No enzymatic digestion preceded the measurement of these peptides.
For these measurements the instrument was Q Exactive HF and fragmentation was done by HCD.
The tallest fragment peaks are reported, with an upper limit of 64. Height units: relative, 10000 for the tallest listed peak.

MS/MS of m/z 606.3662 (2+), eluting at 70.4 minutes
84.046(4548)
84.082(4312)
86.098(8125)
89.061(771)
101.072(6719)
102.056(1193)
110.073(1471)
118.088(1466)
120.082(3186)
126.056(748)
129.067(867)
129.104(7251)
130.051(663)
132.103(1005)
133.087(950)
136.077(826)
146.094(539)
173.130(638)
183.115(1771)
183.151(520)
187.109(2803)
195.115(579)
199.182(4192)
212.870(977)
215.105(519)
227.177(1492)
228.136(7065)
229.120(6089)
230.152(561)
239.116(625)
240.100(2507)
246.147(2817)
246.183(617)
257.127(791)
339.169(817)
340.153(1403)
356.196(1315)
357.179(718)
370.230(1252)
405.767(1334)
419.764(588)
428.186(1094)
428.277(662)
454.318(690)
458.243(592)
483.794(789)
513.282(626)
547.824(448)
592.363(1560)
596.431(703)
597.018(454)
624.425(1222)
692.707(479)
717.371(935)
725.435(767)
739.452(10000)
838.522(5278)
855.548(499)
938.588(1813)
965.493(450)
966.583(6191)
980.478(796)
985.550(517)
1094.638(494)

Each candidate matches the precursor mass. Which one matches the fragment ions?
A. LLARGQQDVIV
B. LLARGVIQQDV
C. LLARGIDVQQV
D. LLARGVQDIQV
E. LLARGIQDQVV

C; LLARGIDVQQV.

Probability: 99%
Fragment ions:
739.452  b7
86.098  Imm-L/I
228.136  y2-18
101.072  Imm-Q
966.583  b9
229.120  y2-17
838.522  b8
84.046  Imm-Q-17
199.182  a2
246.147  y2
187.109  internal DV-28
938.588  a9
227.177  b2
118.088  y1
356.196  y3-18
370.230  b7^2
624.425  b6
257.127  internal QQ
483.794  b9^2
357.179  y3-17
596.431  a6
454.318  b4
419.764  b8^2
215.105  internal DV
985.550  y9
1094.638  b10
547.824  b10^2